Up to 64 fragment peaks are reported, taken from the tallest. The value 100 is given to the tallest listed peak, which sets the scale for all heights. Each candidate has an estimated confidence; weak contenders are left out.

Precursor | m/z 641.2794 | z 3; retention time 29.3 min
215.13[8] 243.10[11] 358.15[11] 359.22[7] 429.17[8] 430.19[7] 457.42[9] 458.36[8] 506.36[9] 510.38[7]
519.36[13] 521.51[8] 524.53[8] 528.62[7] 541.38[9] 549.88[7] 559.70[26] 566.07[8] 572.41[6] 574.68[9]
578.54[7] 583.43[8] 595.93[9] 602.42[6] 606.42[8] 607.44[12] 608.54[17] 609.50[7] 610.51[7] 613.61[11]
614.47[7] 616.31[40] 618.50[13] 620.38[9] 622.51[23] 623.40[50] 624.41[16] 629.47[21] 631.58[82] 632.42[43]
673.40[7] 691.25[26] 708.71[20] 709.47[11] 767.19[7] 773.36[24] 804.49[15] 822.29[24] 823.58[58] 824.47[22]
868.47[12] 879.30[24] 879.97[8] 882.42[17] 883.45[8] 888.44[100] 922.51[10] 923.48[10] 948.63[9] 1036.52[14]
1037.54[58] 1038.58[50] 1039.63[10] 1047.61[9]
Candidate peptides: {"M(ox)GGGAPKEDAGMIGQETEQ": 0.70, "MGGGAPKEDAGM(ox)IGQETEQ": 0.20}
Observed mass: 1920.816 Da
Assigned peaks, taking the likeliest candidate:
506.36	y(4)
559.70	b(12)^2+
607.44	b(13)-H2O^2+
616.31	b(13)^2+
673.40	y(6)-H2O
691.25	y(6)
708.71	b(15)^2+
767.19	y(14)^2+
773.36	b(16)^2+
804.49	y(7)
823.58	b(17)^2+

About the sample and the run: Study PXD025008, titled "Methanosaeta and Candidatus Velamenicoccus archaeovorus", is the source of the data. Digestion: trypsin. Recorded with CID fragmentation (instrument: LTQ Orbitrap Velos). Fragment masses are of low resolution, good to about 0.5 m/z.